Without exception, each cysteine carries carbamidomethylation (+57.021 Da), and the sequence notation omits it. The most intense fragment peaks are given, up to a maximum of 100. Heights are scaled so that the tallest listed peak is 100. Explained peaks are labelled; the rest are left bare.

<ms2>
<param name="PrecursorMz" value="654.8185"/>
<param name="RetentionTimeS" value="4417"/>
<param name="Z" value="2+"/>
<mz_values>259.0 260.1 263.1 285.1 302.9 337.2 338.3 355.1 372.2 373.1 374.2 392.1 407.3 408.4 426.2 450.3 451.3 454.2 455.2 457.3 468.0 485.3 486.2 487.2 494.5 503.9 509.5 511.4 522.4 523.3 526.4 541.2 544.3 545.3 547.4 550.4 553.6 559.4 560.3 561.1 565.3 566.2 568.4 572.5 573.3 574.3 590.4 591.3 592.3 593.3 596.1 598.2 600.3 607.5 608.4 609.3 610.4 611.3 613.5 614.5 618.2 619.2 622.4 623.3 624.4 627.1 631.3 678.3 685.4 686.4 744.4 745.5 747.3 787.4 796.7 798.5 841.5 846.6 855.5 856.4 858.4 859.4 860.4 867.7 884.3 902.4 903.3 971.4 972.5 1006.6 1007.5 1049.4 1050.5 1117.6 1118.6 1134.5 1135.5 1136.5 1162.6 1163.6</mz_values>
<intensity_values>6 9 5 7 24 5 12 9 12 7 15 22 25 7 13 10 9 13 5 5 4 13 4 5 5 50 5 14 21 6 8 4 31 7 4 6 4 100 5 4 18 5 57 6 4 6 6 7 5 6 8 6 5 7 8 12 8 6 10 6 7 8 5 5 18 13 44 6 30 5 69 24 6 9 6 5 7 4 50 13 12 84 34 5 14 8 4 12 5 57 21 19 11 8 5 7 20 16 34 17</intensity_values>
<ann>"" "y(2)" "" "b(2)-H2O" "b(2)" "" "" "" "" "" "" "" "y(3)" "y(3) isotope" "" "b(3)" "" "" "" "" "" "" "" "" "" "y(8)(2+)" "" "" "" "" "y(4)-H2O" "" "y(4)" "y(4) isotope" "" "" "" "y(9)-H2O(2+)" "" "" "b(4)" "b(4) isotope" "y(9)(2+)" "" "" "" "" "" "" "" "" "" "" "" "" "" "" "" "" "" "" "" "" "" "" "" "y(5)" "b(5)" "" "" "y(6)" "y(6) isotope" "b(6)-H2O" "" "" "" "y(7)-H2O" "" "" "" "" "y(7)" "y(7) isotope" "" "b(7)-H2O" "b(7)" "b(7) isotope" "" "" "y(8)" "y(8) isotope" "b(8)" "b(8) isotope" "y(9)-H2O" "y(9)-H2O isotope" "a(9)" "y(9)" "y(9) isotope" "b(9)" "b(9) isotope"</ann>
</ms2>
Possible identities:
  [+42.0106]-MEFDLSHFLK - near certain
Modified residues: acetylation on the N-terminus; Formula: C61H89N13O17S; Calculated mass: 1307.6220 Da; Error: +0.3 ppm; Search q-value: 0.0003; From protein: Signal recognition particle subunit SRP68 (TCDM_02774, V5BV06); Location: 1-10; Observed mass: 1307.622 Da

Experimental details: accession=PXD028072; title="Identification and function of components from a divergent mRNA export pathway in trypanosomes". Taxon: Trypanosoma cruzi Dm28c. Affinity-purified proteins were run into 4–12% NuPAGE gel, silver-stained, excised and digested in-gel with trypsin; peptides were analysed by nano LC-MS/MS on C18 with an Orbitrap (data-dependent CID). Conditions of this sample: strain: Dm28c; treatment: pull-down bait TcSub2. Protein cleavage by trypsin. The instrument used was LTQ Orbitrap XL ETD. The fragment scans are low resolution (about ±0.5 m/z).